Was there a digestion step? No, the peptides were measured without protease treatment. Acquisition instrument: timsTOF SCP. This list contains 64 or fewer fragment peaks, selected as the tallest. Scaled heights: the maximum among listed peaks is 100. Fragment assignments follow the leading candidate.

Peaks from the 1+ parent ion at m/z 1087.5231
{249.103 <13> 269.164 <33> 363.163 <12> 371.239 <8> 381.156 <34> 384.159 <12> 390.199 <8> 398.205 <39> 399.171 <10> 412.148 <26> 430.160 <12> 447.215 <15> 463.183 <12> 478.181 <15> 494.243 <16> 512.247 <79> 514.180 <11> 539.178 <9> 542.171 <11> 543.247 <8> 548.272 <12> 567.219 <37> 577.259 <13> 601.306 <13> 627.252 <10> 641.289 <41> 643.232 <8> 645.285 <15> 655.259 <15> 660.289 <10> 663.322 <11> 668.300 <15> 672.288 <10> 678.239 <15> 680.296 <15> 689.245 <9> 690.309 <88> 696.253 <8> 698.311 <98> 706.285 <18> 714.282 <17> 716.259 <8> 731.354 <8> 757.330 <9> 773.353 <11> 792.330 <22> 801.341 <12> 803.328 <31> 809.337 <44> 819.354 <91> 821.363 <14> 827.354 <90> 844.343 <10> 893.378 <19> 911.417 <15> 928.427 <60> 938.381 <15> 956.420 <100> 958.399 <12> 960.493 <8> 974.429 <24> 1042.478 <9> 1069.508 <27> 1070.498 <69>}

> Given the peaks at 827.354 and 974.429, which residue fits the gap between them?
The spacing comes out at 147.075. That corresponds to phenylalanine (F), residue mass 147.068.

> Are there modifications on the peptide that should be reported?
No modification to report.

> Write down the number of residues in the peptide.
Residue count: 9.

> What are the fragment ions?
269.164 y2
381.156 int. NEH
390.199 b3
398.205 y3
430.160 int. EGEN
463.183 int. FEGE
494.243 y4-H2O
512.247 y4
641.289 y5
680.296 y6-H2O
690.309 b6
698.311 y6
801.341 b7-H2O
809.337 y7-H2O
819.354 b7
827.354 y7
928.427 a8
956.420 b8
974.429 y8
1069.508 precursor-H2O

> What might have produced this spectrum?
LFEGENEHL (confident, 99%)

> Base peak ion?
m/z 956.420 is assigned as b8, that is, the first 8 residues (LFEGENEH), charge 1+.

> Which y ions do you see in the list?
y2, y3, y4, y5, y6, y7 and y8.